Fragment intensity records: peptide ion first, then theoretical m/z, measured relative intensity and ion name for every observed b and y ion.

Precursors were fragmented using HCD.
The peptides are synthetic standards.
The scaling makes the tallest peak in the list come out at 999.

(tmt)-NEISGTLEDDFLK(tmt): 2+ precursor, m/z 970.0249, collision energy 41
344.213: 440 <b1> / 376.276: 519 <y1> / 473.256: 999 <b2> / 489.360: 180 <y2> / 586.340: 290 <b3>
636.428: 310 <y3> / 673.372: 160 <b4> / 730.393: 130 <b5> / 751.455: 150 <y4> / 831.441: 170 <b6>
866.482: 60 <y5> / 944.525: 50 <b7> / 995.525: 40 <y6> / 1073.568: 50 <b8> / 1108.609: 30 <y7>
1188.595: 50 <b9> / 1266.678: 20 <y9> / 1303.621: 110 <b10> / 1353.710: 30 <y10> / 1450.690: 10 <b11>

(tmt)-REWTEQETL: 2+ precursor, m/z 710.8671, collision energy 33
132.102: 80 <y1> / 233.150: 240 <y2> / 362.192: 20 <y3> / 386.271: 50 <b1> / 401.724: 40 <b4++>
466.245: 300 <b5++> / 490.251: 30 <y4> / 515.314: 70 <b2> / 530.275: 360 <b6++> / 594.796: 999 <b7++>
645.320: 649 <b8++> / 701.393: 80 <b3> / 802.441: 20 <b4> / 931.484: 130 <b5> / 1059.542: 90 <b6>
1188.585: 120 <b7> / 1289.632: 20 <b8>

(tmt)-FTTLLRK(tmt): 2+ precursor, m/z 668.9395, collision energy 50
376.276: 999 <y1> / 377.239: 769 <b1> / 478.286: 579 <b2> / 532.377: 100 <y2> / 579.334: 929 <b3>
692.418: 470 <b4> / 805.502: 240 <b5> / 961.603: 80 <b6>

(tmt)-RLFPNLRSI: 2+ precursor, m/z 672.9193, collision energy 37
132.102: 70 <y1> / 219.134: 230 <y2> / 375.235: 90 <y3> / 386.271: 639 <b1> / 429.263: 260 <b5++>
485.805: 140 <b6++> / 488.319: 70 <y4> / 499.355: 120 <b2> / 563.856: 999 <b7++> / 607.372: 370 <b8++>
646.424: 190 <b3> / 699.415: 310 <y6> / 846.483: 400 <y7> / 857.519: 260 <b5> / 959.567: 589 <y8>
970.604: 150 <b6>

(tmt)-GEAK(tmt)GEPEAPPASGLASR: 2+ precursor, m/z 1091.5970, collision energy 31
175.119: 250 <y1> / 416.234: 125 <b2> / 844.529: 250 <b4> / 855.468: 749 <y9> / 883.984: 250 <y16++>
926.505: 624 <y10> / 1030.593: 999 <b6> / 1152.601: 999 <y12> / 1256.689: 500 <b8> / 1327.726: 624 <b9>
1338.665: 250 <y14>

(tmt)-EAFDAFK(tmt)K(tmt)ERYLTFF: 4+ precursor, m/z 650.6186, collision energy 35
166.086: 258 <y1> / 313.155: 112 <y2> / 359.213: 67 <b1> / 430.250: 45 <b2> / 542.327: 34 <b8+++>
577.318: 67 <b3> / 585.341: 101 <b9+++> / 613.031: 22 <y10+++> / 634.358: 22 <b7++> / 636.710: 999 <y11+++>
637.375: 573 <b10+++> / 691.729: 11 <b11+++> / 692.345: 539 <b4> / 724.075: 146 <y13+++> / 729.424: 45 <b12+++>
747.754: 67 <y14+++> / 763.107: 180 <b13+++> / 812.129: 45 <b14+++> / 846.451: 34 <y6> / 877.508: 56 <b9++>
954.561: 22 <y11++> / 1121.127: 22 <y14++>